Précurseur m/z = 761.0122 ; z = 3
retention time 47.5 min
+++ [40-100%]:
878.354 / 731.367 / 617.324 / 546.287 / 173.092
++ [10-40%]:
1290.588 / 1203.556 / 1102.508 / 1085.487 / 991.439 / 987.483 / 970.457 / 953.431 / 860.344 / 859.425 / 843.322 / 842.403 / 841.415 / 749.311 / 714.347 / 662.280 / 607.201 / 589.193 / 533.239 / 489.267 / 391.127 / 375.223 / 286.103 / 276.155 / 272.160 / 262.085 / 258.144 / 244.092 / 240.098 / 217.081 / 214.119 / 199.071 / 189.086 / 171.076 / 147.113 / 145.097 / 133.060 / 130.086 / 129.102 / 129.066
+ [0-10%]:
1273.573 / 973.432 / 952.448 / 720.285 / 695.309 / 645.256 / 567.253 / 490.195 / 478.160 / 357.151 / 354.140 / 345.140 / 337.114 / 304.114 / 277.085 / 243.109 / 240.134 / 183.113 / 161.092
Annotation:
mz,ion
147.113,y1
276.155,y2
375.223,y3
489.267,y4
546.287,y5
617.324,y6
731.367,y7
859.425,y8
987.483,y9
1102.508,y10
1203.556,y11
1290.588,y12
173.092,b2
272.160,b3
533.239,b5
662.280,b6
749.311,b7
878.354,b8
991.439,b9
129.102,y1-H2O
130.086,y1-NH3
258.144,y2-H2O
714.347,y7-NH3
841.415,y8-H2O
842.403,y8-NH3
970.457,y9-NH3
1085.487,y10-NH3
1273.573,y12-NH3
645.256,b6-NH3
860.344,b8-H2O
973.432,b9-H2O
145.097,a2
129.066,internal AG
161.092,internal ST-CO
171.076,internal ST-H2O
189.086,internal ST
199.071,internal ES-H2O
214.119,internal VN
217.081,internal ES
243.109,internal QN
244.092,internal DQ
262.085,internal NM(ox)
277.085,internal M(ox)E
286.103,internal STD-H2O
304.114,internal STD
345.140,internal TDQ
357.151,internal NAGN
391.127,internal NM(ox)E
478.160,internal NM(ox)ES
490.195,internal VNM(ox)E
Matches:
  TAVNM(ox)ESEISTDQQNAGNVEK	confident
Formula: C90H149N27O40S
Precursor mass error: -1.2 ppm
Neutral mass: 2280.015 Da

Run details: Biological source: Marchantia polymorpha. Digestion protease: trypsin. The fragmentation method was HCD, and the measurements were made on Orbitrap Exploris 480.